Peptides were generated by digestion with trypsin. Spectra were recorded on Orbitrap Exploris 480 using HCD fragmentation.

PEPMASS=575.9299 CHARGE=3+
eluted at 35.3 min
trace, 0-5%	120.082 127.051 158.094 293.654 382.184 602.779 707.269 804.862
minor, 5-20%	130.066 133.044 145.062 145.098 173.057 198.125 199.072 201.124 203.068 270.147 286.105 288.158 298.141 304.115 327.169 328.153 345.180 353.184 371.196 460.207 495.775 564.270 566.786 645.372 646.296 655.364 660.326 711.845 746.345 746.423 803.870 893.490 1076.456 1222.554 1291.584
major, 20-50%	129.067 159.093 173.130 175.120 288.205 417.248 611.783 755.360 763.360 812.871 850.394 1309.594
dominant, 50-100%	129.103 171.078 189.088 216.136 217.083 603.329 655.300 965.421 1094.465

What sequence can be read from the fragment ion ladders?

The precursor ion at m/z 575.9299 carries charge 3+, so its neutral mass is 1724.768 Da.

Reading the y ions from the C-terminus, with water plus a proton (19.018) as the start:
y1 175.120: +156.102 = R
y2 288.205: +113.085 = L/I
y3 417.248: +129.043 = E
y4 603.329: +186.081 = W
y5 763.360: +160.031 = C(+57.02)
y6 850.394: +87.034 = S
y7 965.421: +115.027 = D
y8 1094.465: +129.044 = E
y9 1222.554: +128.089 = K
y10 1309.594: +87.040 = S
Final y -> MH+: 416.18 = residues left unassigned

Here is the b series, read from the N-terminus and starting from a proton (1.007):
b2 217.083: +216.076 = a gap, perhaps D + T, or E + S
b3 304.115: +87.032 = S

Given the precursor mass, the b ion at 304.115 and the y ion at 1309.594 break bonds that are 113.07 apart: L/I

Putting the steps together: [gap 216.076]SLSKEDSC(cam)WELR. This is not a full sequence. Mass does not tell L from I, so L stands for either.

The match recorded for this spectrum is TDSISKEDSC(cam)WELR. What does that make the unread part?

- TD: calculated 216.075, observed 216.076
The whole peptide comes to 1724.768 Da, against 1724.768 measured.

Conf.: 99%
Identified fragments:
m/z 175.120: y1
m/z 288.205: y2
m/z 417.248: y3
m/z 603.329: y4
m/z 763.360: y5
m/z 382.184: y5++
m/z 850.394: y6
m/z 965.421: y7
m/z 1094.465: y8
m/z 1222.554: y9
m/z 611.783: y9++
m/z 1309.594: y10
m/z 655.300: y10++
m/z 711.845: y11++
m/z 755.360: y12++
m/z 812.871: y13++
m/z 217.083: b2
m/z 304.115: b3
m/z 158.094: y1-NH3
m/z 293.654: y4-NH3++
m/z 1076.456: y8-H2O
m/z 602.779: y9-H2O++
m/z 1291.584: y10-H2O
m/z 646.296: y10-H2O++
m/z 803.870: y13-H2O++
m/z 199.072: b2-H2O
m/z 286.105: b3-H2O
m/z 189.088: a2
m/z 173.130: internal SI-CO
m/z 198.125: internal SK-H2O
m/z 201.124: internal SI
m/z 203.068: internal DS
m/z 216.136: internal SK
m/z 270.147: internal SIS-H2O
m/z 288.158: internal SIS
m/z 327.169: internal SKE-H2O
m/z 345.180: internal SKE
m/z 460.207: internal SKED
m/z 133.044: C(cam) immonium
m/z 159.093: W immonium